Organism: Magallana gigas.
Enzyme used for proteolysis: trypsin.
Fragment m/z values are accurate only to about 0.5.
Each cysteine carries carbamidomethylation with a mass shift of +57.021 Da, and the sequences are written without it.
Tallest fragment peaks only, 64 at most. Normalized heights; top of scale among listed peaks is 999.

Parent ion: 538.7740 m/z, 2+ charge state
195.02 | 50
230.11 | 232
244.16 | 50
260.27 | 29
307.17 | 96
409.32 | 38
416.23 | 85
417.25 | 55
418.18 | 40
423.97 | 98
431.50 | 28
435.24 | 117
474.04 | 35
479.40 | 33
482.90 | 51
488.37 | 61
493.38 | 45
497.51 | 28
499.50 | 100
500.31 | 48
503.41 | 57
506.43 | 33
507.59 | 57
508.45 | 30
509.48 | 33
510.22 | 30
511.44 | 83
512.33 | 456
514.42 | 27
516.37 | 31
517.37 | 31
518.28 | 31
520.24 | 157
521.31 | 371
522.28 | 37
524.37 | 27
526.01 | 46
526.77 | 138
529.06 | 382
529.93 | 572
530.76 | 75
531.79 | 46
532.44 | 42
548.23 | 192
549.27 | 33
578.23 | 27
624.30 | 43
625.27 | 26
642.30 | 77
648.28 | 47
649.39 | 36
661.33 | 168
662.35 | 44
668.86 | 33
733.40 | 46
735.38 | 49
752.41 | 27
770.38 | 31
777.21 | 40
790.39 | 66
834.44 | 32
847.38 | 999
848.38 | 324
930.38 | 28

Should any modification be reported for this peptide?
No modification to report.

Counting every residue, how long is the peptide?
9 residues in total.

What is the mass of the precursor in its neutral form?
1075.533 Da, i.e. (m/z − 1.00728) × 2.

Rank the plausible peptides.
TQGEILQCK
Match confidence: firm, 99%

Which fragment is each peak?
* 230.11 = b2
* 307.17 = y2
* 416.23 = b4
* 435.24 = y3
* 529.93 = prec-H2O++
* 548.23 = y4
* 549.27 = y4 13C
* 624.30 = b6-H2O
* 642.30 = b6
* 661.33 = y5
* 662.35 = y5 13C
* 752.41 = b7-H2O
* 770.38 = b7
* 790.39 = y6
* 847.38 = y7
* 848.38 = y7 13C
* 930.38 = b8

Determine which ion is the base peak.
The peak at m/z 847.38 comes from y7, that is, the last 7 residues (GEILQCK), charge 1+.

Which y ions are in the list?
y2, y3, y4, y5, y6 and y7.

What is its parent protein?
60S ribosomal protein L18a (CGI_10026412, K1RDM2), residues 57 to 65; the same sequence is also encoded elsewhere (other genes: 2).

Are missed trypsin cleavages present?
Count: 0.